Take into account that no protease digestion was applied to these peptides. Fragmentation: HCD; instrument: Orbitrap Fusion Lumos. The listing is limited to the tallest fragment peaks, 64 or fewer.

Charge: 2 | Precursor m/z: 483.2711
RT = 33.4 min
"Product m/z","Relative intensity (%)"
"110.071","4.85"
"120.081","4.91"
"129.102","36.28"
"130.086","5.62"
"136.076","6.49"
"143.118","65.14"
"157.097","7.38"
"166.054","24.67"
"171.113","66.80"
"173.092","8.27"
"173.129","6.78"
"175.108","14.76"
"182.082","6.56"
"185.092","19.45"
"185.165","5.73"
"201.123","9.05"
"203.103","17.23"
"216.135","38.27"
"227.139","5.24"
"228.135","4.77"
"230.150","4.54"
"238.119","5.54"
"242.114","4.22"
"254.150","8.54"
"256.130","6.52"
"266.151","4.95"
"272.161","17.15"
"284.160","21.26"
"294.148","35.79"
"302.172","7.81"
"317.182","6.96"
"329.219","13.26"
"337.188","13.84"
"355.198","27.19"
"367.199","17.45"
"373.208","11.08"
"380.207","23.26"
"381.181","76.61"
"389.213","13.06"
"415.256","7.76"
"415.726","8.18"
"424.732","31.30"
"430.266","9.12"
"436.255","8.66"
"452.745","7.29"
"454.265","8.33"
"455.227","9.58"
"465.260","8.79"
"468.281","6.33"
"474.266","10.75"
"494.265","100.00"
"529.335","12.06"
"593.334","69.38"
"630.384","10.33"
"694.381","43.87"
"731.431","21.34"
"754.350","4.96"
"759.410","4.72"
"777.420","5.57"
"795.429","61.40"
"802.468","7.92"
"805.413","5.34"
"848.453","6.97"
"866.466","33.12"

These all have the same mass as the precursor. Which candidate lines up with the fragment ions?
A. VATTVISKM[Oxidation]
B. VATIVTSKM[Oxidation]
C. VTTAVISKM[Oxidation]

A, peptide VATTVISKM[Oxidation].

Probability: 0.99
Peak annotations: {"143.118": "a2", "166.054": "y1", "171.113": "b2", "173.092": "internal-AT", "173.129": "internal-TV-CO", "175.108": "internal-TT-CO", "185.092": "internal-TT-H2O", "201.123": "internal-TV", "203.103": "internal-TT", "216.135": "internal-SK", "230.150": "y2-CH4SO", "254.150": "b3-H2O", "272.161": "b3", "284.160": "internal-TTV-H2O", "294.148": "y2", "302.172": "internal-TTV", "317.182": "y3-CH4SO", "329.219": "internal-ISK", "355.198": "b4-H2O", "373.208": "b4", "381.181": "y3", "389.213": "y7-H2O++", "415.256": "internal-TTVI", "424.732": "y8-H2O++", "430.266": "y4-CH4SO", "454.265": "b5-H2O", "474.266": "precursor-H2O++", "494.265": "y4", "529.335": "y5-CH4SO", "593.334": "y5", "630.384": "y6-CH4SO", "694.381": "y6", "731.431": "y7-CH4SO", "777.420": "y7-H2O", "795.429": "y7", "802.468": "y8-CH4SO", "848.453": "y8-H2O", "866.466": "y8"}